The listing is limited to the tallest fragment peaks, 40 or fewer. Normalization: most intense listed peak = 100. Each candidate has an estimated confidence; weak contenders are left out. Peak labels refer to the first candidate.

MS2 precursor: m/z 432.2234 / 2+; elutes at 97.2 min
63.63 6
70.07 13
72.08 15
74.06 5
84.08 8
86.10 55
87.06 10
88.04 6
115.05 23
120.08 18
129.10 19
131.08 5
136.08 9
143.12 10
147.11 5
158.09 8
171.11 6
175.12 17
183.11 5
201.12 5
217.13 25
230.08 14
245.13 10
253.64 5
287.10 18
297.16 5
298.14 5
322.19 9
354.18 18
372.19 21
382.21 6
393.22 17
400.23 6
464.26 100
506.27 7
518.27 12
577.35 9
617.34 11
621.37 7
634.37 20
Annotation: 464.26: y(4), 86.10: immonium L/I, 115.05: b(2), 634.37: y(6), 120.08: immonium F, 287.10: b(4), 175.12: y(1), 393.22: y(3), 230.08: b(3), 617.34: y(6)-NH3, 143.12: internal GI-CO, 87.06: a(2), 577.35: y(5), 322.19: y(2), 158.09: y(1)-NH3, 171.11: internal GI, 88.04: immonium D
Peptide matches:
#1 GGDGIAAFR (confidence 99%)
Mods: none; Elemental formula: C37H58N12O12; Calculated mass: 862.4297 Da; Error: +2.9 ppm; Intensity explained: 61%; Bond coverage: 7 of 8; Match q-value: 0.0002; Measured neutral mass: 862.432 Da; Order not fixed by the main ion series: none

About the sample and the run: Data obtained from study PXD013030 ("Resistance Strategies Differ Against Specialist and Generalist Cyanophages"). Conditions of this sample: organism: Synechococcus; treatment: cyanophage infection. Enzyme used for proteolysis: trypsin. The spectra come from Q Exactive, and fragmentation was by HCD.